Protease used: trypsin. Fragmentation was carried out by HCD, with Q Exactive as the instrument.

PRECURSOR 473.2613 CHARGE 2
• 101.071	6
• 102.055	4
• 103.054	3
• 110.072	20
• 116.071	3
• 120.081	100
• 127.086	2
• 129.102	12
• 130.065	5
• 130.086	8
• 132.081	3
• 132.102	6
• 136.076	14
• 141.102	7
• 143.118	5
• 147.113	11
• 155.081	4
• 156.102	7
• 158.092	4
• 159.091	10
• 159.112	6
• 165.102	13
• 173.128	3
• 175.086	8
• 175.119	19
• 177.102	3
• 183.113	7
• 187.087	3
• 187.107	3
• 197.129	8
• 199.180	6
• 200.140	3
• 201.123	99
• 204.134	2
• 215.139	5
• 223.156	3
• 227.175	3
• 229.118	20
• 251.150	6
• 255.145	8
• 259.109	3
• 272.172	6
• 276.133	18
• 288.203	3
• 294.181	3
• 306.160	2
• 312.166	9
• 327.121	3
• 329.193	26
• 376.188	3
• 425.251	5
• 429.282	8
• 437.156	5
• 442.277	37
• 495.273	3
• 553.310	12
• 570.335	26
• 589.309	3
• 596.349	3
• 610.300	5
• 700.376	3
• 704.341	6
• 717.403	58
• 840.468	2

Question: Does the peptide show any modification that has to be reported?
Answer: No reportable modification.

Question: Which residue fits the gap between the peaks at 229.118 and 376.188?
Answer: The separation is 147.070, consistent with phenylalanine (F) at residue mass 147.068.

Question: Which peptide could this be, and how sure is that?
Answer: DIFQLGPR
Probability: 99%

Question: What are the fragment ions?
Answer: 120.081 (immonium F), 201.123 (a2), 717.403 (y6), 442.277 (y4), 329.193 (y3), 570.335 (y5), 229.118 (b2), 175.119 (y1), 276.133 (FQ internal), 553.310 (y5-NH3), 312.166 (y3-NH3), 255.145 (y2-NH3), 272.172 (y2), 101.071 (immonium Q), 425.251 (y4-NH3), 158.092 (y1-NH3), 155.081 (GP internal), 376.188 (b3), 700.376 (y6-NH3), 127.086 (GP-CO internal)

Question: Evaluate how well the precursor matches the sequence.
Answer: Referenced to the computed m/z of 473.2613, the error is +0.1 ppm.